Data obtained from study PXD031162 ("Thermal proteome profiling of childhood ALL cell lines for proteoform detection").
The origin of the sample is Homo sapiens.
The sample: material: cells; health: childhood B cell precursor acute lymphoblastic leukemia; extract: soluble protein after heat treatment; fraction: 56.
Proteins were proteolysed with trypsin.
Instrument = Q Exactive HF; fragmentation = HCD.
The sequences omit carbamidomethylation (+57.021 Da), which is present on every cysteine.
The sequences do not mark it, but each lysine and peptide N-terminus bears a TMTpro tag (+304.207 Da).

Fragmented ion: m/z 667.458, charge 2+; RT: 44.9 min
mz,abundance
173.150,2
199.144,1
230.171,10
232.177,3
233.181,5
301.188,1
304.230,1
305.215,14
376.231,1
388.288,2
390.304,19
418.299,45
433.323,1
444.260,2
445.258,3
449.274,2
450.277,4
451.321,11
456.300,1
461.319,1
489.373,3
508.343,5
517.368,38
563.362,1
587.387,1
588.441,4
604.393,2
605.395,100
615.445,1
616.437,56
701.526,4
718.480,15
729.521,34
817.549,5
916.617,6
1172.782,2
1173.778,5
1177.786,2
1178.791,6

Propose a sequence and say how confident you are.
IVVIPGK
Reliability: very high, 99%

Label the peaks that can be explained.
internal VV 199.144, cleaved tag 305.215, a1 390.304, b1 418.299, y1 451.321, a2 489.373, y2 508.343, b2 517.368, y3-18 587.387, a3 588.441, y3 605.395, b3 616.437, a4 701.526, y4 718.480, b4 729.521, y5 817.549, y6 916.617

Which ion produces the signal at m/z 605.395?
m/z 605.395: y3, the last 3 residues (PGK), charge 1+.

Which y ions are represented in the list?
y1, y2, y3, y4, y5 and y6.

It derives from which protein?
Histone-arginine methyltransferase CARM1 (CARM1, Q86X55), residues 235 to 241.

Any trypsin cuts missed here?
Zero missed sites.